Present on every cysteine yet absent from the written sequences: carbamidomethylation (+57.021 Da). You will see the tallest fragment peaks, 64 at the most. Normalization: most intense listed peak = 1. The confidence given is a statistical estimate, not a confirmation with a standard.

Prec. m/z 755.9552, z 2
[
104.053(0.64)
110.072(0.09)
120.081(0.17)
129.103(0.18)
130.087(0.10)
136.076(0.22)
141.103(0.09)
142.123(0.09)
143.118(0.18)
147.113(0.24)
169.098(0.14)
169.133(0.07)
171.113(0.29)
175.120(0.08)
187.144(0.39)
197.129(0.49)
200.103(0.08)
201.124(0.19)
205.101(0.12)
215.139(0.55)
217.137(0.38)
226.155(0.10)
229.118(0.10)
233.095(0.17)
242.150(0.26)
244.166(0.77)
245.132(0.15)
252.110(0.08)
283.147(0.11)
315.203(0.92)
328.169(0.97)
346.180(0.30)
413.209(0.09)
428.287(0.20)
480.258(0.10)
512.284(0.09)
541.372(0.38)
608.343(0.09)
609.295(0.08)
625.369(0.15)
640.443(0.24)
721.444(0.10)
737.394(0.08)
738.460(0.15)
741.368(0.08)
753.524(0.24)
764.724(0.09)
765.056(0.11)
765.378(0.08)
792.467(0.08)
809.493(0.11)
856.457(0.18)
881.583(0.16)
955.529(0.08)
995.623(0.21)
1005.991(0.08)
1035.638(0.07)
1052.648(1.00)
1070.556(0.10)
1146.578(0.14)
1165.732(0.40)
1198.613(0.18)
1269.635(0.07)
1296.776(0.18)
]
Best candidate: LTMLGNQLVLIAPK
Estimated probability: 99%
Mods: none | Molecular formula: C69H123N17O18S | Bonds covered: 12 of 13 | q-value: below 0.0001 | Source protein: Molybdate ABC transporter substrate-binding protein (modA, A0A6L9JIM4) | Location: 101-114 | Precursor neutral mass: 1509.896 Da | Stretches of unproven order: L1-T2
Peak annotations:
M immonium: 104.053
y1-H2O: 129.103
y1-NH3: 130.087
int(AP-CO): 141.103
int(LG-CO): 143.118
y1: 147.113
int(AP): 169.098
int(LG): 171.113
a2: 187.144
b2-H2O: 197.129
int(TM-CO): 205.101
b2: 215.139
int(ML-CO): 217.137
y2-H2O: 226.155
int(TM): 233.095
int(QL): 242.150
y2: 244.166
int(ML): 245.132
y3: 315.203
b3-H2O: 328.169
b3: 346.180
int(LGNQ): 413.209
y4: 428.287
y5: 541.372
y6: 640.443
b7-NH3: 741.368
y7: 753.524
y8: 881.583
y9: 995.623
y10: 1052.648
y11: 1165.732
y12: 1296.776

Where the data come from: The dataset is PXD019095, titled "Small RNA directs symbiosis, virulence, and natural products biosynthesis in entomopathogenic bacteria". Sampled organism(s): Photorhabdus laumondii. The proteins underwent trypsin digestion. Spectra were acquired on Q Exactive.